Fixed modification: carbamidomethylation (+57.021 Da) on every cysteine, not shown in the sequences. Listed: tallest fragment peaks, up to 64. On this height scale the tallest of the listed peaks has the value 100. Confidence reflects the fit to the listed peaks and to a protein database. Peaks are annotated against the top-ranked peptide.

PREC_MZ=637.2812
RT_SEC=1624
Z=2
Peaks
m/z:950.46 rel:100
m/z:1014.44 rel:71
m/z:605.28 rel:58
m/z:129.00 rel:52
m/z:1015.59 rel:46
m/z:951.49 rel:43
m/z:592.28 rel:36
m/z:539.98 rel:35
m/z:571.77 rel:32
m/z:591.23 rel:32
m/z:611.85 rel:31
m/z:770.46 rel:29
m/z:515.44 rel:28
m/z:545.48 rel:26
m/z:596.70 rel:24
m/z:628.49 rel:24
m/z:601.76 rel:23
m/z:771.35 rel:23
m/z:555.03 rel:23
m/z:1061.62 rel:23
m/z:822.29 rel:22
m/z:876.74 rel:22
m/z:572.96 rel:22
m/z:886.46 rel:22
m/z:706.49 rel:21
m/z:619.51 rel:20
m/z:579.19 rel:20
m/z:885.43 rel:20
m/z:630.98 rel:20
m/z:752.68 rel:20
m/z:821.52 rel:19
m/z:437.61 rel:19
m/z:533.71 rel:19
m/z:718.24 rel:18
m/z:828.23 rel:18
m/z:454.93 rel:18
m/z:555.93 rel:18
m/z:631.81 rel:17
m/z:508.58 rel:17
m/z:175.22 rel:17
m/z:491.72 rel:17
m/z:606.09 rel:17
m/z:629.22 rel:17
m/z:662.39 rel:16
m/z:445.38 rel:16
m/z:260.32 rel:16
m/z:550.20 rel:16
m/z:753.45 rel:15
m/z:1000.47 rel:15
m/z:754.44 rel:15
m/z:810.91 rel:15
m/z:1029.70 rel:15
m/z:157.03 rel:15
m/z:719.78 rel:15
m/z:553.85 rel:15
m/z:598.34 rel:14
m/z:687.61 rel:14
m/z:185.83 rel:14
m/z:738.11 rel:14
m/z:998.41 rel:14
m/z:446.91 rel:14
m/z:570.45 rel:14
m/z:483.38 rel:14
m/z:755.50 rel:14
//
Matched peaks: [(175.22, "y1 +R"), (770.46, "y6"), (885.43, "y7 +D"), (1014.44, "y8 +E"), (571.77, "y9++ +K"), (260.32, "b2 +MK"), (157.03, "y1-H2O"), (628.49, "prec-H2O++"), (1015.59, "y8 13C")]
Candidates, best first:
1) MKEDDAM[Oxidation]VYR - near certain, 99%
Modified residues: oxidation on M7
Molecular formula: C52H84N14O19S2
Theoretical neutral mass: 1272.5479 Da
Bonds covered: 5 of 9
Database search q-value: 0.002
Residues the ladder does not order: D5-Y9

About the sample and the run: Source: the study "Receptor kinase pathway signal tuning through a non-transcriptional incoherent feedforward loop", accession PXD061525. Taxonomy: Arabidopsis thaliana. Protein cleavage by trypsin. Acquired on Orbitrap Fusion. Fragment tolerance: 0.5 m/z.